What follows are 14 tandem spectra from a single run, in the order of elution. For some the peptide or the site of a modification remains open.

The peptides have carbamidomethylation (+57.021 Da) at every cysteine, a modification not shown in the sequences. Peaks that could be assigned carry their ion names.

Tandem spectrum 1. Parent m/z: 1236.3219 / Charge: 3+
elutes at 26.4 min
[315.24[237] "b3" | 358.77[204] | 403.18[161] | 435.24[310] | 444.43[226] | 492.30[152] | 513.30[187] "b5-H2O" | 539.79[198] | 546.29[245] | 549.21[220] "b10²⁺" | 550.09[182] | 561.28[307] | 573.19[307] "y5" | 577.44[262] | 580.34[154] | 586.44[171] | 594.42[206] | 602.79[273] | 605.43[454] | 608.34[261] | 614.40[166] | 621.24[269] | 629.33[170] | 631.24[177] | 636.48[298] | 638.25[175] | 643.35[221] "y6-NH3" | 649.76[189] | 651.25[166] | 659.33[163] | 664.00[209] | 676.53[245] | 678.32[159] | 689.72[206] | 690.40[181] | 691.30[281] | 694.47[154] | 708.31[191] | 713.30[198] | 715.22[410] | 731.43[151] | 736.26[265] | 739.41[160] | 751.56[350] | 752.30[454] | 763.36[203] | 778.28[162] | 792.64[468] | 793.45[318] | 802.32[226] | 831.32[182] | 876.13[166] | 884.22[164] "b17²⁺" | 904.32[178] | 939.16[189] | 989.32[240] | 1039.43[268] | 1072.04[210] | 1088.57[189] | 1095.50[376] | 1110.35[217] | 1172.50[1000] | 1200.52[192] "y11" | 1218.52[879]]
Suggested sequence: SINDTWGHDAGDEAIIALTRQLQITLRGSDIIGR at M+1 (55%)

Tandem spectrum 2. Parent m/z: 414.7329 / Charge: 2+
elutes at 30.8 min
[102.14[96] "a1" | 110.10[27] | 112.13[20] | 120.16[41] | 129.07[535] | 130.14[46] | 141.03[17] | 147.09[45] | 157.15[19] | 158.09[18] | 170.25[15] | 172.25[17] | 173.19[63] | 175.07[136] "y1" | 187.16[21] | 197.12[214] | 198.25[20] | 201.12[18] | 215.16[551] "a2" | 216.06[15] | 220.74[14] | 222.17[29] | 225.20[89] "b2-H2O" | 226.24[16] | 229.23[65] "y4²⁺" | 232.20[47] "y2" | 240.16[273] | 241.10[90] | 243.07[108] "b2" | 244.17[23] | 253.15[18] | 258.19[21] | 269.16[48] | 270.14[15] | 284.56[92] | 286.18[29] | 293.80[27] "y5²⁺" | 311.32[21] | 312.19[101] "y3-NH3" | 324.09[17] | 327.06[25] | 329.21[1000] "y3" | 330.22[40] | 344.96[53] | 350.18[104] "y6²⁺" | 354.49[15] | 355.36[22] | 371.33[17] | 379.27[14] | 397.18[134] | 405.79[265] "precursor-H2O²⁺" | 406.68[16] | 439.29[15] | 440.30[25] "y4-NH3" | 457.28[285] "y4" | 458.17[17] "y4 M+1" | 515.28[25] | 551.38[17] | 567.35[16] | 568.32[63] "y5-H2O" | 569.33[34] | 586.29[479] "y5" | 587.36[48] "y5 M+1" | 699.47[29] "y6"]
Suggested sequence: ELEKPGR (99%)
Mods: none | Monoisotopic mass: 827.4501 Da | Precursor mass error: +1.4 ppm | Matched intensity: 61%

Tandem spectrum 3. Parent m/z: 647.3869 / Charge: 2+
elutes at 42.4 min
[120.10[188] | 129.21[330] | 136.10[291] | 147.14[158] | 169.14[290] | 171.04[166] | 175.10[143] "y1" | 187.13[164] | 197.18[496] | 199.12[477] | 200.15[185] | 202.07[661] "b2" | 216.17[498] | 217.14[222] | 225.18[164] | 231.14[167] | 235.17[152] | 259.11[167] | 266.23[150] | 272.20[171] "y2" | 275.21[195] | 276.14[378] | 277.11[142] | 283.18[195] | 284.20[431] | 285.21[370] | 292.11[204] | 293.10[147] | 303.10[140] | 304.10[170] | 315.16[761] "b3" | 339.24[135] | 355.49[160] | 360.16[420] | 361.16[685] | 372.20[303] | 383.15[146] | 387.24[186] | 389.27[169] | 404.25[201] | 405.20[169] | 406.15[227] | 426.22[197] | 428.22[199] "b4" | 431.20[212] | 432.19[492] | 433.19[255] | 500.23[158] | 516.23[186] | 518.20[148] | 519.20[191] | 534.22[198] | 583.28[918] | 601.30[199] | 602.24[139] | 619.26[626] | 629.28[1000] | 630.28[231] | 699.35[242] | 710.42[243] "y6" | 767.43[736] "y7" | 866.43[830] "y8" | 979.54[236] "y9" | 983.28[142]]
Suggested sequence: SNLIVGPVNKPR (99%)
Mods: none | Monoisotopic mass: 1292.7565 Da | Precursor mass error: +2.1 ppm | Matched intensity: 21%

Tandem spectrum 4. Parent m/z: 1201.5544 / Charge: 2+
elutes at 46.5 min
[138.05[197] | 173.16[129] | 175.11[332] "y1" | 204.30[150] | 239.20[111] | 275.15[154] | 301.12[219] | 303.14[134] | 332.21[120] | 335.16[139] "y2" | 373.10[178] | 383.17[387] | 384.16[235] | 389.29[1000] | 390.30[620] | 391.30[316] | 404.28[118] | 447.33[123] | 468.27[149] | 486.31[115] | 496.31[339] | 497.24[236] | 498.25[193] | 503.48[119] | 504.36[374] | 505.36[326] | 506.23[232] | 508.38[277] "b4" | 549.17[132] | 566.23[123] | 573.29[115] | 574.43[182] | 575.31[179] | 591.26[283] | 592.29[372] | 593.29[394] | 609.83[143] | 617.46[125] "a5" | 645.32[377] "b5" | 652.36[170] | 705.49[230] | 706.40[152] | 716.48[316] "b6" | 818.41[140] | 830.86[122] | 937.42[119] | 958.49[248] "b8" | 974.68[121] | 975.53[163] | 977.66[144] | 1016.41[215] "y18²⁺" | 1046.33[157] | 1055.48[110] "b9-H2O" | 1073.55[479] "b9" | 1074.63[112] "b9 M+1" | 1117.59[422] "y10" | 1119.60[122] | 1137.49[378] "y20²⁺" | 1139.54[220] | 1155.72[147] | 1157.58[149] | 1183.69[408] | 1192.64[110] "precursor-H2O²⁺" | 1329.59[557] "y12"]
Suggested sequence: KLEHHAQNDPDAYGYSGALCR (99%)
Mods: only the fixed ones | Monoisotopic mass: 2401.0869 Da | Precursor mass error: +3.0 ppm | Matched intensity: 28%

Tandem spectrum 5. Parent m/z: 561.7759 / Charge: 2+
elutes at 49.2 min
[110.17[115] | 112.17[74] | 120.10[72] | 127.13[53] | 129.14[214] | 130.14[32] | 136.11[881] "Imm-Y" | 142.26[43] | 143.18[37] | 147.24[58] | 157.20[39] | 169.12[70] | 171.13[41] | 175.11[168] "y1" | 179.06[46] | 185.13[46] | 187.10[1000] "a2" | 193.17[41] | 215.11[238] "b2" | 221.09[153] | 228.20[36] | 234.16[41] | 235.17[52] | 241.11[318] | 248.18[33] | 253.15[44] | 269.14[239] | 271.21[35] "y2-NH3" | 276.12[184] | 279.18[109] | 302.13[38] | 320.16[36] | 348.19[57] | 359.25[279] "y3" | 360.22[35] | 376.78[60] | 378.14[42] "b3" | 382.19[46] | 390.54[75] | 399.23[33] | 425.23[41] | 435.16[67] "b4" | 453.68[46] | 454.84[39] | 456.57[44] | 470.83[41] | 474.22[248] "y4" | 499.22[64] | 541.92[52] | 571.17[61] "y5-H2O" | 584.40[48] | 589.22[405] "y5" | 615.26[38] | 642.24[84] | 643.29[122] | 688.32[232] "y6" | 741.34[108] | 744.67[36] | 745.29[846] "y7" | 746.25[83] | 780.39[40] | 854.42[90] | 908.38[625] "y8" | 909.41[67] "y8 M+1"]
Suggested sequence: DVYGVDDALR (99%)
Mods: none | Monoisotopic mass: 1121.5353 Da | Precursor mass error: +1.7 ppm | Matched intensity: 59%

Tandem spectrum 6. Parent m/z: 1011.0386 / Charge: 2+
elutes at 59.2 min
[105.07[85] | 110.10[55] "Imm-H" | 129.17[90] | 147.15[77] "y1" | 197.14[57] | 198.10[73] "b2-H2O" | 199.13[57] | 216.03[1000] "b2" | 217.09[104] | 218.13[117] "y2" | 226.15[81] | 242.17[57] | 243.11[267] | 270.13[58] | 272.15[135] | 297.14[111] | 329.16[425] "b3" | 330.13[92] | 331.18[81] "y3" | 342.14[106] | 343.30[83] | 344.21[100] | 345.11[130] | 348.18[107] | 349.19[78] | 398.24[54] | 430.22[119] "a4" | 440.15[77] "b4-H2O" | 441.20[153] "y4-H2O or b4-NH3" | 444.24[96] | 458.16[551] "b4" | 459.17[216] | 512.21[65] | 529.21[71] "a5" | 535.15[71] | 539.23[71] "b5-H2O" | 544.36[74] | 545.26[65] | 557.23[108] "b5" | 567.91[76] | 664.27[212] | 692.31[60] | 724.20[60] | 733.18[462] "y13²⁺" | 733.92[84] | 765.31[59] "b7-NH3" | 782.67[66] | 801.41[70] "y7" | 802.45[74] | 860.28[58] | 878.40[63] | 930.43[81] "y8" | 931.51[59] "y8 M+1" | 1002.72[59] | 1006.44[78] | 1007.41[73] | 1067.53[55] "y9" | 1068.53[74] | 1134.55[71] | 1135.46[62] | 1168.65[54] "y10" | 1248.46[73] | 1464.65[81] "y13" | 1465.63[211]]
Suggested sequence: SQIEVPQATHETLQQLAK (99%)
Mods: none | Monoisotopic mass: 2020.0589 Da | Precursor mass error: +1.8 ppm | Matched intensity: 50%

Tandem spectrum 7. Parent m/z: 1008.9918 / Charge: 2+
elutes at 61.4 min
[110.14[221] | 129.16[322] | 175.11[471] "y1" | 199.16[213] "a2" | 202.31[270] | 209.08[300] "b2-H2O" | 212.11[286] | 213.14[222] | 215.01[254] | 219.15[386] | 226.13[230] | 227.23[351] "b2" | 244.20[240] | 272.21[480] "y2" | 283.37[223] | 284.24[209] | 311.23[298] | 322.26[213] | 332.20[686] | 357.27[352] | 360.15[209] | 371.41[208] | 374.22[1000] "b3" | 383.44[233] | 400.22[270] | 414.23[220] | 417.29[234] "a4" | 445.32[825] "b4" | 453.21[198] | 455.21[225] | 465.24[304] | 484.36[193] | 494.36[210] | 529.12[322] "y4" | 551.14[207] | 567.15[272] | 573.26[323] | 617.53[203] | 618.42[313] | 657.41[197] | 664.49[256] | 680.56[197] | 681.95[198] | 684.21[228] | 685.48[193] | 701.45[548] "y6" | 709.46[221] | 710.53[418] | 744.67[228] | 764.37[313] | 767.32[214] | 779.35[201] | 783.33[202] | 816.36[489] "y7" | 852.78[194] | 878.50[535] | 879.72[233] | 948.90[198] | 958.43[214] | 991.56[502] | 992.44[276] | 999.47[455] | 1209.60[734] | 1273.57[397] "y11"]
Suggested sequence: LLM(ox)AIGEPNM(ox)VDTAQEPR (99%)
Mods: oxidation on M3 and oxidation on M10 | Monoisotopic mass: 2015.9656 Da | Precursor mass error: +1.7 ppm | Matched intensity: 28%

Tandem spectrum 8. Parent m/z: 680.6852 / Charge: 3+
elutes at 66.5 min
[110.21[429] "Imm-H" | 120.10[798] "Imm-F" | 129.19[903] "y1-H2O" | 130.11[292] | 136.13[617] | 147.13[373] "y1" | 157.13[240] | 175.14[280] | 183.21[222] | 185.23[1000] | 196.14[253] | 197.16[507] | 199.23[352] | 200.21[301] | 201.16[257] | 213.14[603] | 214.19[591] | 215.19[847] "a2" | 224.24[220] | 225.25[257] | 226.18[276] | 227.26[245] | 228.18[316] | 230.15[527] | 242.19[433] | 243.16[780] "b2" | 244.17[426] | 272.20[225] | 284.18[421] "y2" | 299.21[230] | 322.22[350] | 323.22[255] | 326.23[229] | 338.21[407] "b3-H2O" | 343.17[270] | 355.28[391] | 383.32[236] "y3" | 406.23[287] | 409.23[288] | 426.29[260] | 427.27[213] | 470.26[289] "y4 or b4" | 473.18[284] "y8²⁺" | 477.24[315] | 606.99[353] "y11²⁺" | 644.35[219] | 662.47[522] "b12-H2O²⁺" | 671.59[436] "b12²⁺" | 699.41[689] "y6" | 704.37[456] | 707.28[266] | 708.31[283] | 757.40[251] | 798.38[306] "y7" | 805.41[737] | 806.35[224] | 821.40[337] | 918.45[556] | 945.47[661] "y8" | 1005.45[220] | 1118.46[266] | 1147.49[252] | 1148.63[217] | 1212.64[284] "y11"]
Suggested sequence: LELNENDPGIFVTQSVHK (99%)
Mods: none | Monoisotopic mass: 2039.0324 Da | Precursor mass error: +0.7 ppm | Matched intensity: 36%

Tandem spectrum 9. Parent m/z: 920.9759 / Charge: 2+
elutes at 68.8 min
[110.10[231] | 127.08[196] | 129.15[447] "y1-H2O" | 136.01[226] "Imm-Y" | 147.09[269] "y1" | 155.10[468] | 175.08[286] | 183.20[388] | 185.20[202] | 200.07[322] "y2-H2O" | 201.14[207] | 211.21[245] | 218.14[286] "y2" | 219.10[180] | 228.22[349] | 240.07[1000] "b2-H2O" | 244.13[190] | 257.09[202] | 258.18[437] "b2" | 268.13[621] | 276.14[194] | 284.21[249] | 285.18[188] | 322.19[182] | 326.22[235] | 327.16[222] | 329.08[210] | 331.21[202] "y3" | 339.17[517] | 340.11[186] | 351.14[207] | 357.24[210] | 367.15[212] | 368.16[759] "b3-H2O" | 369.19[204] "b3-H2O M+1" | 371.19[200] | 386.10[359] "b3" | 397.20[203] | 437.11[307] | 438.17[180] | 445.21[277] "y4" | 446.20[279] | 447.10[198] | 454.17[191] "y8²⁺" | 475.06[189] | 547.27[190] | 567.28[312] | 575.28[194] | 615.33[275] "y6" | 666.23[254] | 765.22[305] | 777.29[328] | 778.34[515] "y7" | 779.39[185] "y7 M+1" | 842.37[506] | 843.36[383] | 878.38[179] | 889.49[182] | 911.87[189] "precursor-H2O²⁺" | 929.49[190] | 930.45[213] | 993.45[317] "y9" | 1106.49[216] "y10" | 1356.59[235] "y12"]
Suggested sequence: EQQVSYLSQYGLNLAK (99%)
Mods: none | Monoisotopic mass: 1839.9367 Da | Precursor mass error: +0.3 ppm | Matched intensity: 38%

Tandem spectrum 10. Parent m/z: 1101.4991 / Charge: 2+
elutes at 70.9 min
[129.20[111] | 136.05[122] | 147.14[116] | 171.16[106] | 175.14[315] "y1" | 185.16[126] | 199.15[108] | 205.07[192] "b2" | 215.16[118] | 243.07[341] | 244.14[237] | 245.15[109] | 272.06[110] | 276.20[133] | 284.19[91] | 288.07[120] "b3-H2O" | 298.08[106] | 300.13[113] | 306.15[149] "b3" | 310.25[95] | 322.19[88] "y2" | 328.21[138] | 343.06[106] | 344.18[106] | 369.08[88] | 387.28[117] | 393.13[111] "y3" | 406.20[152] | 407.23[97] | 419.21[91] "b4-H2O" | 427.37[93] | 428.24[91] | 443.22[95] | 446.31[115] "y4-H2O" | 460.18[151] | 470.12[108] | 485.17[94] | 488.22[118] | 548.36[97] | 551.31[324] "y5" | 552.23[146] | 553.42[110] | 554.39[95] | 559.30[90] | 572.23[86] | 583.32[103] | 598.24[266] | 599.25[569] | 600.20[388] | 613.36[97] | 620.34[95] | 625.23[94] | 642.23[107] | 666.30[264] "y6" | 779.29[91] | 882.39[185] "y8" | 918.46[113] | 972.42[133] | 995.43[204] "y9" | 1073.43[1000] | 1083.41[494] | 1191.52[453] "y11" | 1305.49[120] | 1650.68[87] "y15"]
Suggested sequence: M(ox)GTMDPTFNPVITDDSAAFR (98%)
Mods: oxidation on M1 | Monoisotopic mass: 2200.9769 Da | Precursor mass error: +3.1 ppm | Matched intensity: 25%

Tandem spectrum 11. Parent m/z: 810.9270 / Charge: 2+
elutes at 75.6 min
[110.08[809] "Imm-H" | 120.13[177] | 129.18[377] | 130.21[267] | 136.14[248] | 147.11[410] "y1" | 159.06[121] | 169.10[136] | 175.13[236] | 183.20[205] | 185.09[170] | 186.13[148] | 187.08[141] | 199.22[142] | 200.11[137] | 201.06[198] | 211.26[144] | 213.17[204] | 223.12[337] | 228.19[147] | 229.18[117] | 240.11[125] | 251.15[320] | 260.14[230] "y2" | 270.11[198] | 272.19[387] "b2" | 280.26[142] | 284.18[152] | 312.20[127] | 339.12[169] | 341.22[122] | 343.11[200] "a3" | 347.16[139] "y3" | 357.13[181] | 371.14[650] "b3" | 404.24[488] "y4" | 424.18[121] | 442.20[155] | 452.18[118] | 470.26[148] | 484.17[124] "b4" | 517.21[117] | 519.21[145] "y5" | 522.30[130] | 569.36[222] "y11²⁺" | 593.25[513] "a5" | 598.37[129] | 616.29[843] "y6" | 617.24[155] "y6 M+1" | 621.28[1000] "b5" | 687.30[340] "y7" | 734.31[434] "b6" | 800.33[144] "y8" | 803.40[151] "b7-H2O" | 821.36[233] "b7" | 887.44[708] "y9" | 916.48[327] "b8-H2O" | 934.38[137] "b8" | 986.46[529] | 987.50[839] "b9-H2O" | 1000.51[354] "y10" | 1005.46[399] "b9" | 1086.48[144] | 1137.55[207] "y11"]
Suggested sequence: (pyro)-QCVLHISLAPDGSLK (99%)
Mods: cyclisation to pyroglutamate on the N-terminus | Monoisotopic mass: 1619.8341 Da | Precursor mass error: +3.3 ppm | Matched intensity: 61%

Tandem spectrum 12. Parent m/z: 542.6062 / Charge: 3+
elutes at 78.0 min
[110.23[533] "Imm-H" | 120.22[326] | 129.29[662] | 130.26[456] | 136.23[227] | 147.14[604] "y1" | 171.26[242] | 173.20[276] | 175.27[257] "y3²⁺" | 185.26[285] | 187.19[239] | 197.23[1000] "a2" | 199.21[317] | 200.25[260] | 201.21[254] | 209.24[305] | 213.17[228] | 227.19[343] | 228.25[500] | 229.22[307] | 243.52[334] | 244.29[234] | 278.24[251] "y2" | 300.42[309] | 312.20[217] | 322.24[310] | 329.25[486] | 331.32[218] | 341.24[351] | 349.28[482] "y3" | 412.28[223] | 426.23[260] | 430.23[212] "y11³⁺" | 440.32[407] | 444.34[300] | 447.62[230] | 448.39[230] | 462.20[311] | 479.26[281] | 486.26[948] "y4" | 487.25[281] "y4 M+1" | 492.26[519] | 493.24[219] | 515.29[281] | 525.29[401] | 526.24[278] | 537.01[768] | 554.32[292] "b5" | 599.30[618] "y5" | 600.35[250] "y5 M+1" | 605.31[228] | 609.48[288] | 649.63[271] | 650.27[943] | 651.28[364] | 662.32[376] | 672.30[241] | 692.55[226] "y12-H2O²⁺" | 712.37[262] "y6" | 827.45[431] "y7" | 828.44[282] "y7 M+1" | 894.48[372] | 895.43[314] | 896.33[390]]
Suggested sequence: (pyro)-QILTDNMDILHAMK (99%)
Mods: cyclisation to pyroglutamate on the N-terminus | Monoisotopic mass: 1624.7953 Da | Precursor mass error: +0.9 ppm | Matched intensity: 30%

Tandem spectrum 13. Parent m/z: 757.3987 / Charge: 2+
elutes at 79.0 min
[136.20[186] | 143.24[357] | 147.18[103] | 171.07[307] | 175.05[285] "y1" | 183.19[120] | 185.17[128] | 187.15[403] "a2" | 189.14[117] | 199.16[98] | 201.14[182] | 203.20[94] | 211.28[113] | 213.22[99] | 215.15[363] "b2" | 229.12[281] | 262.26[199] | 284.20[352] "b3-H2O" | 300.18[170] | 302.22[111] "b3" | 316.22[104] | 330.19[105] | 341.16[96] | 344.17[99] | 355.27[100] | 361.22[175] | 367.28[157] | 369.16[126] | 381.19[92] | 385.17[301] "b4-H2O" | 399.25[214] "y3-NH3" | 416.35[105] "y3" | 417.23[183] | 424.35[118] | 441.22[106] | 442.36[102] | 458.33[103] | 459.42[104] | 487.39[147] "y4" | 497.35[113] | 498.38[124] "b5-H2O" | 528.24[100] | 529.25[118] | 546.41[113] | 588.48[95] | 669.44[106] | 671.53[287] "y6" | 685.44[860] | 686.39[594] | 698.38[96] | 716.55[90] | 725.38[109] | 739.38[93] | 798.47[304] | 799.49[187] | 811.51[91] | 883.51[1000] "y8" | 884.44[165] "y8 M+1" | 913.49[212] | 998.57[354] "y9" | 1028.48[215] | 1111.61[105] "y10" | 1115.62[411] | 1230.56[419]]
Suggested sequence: DVSTLDPDALAQLR (99%)
Mods: none | Monoisotopic mass: 1512.7784 Da | Precursor mass error: +2.9 ppm | Matched intensity: 33%

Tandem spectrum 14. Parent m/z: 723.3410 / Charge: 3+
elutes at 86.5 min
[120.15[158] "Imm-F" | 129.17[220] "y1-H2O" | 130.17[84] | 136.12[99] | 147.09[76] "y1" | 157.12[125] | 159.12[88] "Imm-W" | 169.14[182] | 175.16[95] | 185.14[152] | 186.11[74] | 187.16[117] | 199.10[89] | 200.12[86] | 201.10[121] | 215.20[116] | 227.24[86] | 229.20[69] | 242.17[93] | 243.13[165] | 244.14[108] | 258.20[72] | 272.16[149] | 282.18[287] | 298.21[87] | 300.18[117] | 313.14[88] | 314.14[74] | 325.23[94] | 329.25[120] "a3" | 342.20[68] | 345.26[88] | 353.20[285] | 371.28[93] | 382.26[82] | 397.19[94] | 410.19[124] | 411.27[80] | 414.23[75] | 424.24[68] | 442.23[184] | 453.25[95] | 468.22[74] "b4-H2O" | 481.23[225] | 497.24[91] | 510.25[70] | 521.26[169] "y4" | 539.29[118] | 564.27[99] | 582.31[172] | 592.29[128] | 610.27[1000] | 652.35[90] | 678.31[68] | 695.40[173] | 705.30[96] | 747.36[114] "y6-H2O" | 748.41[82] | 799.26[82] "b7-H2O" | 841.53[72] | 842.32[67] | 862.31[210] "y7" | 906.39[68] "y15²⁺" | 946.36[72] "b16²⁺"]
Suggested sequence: QDLEMEALTFKPEDWGMK (90%)
Mods: none | Monoisotopic mass: 2166.9966 Da | Precursor mass error: +2.1 ppm | Matched intensity: 18%

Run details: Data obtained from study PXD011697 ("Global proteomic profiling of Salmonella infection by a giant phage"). Taxon: Salmonella phage SPN3US. Sample details: material: cells; medium: M9CA medium with glucose. Digestion: trypsin. Instrument = Orbitrap Fusion Lumos. Fragments were measured at unit resolution, so match them within 0.5 m/z.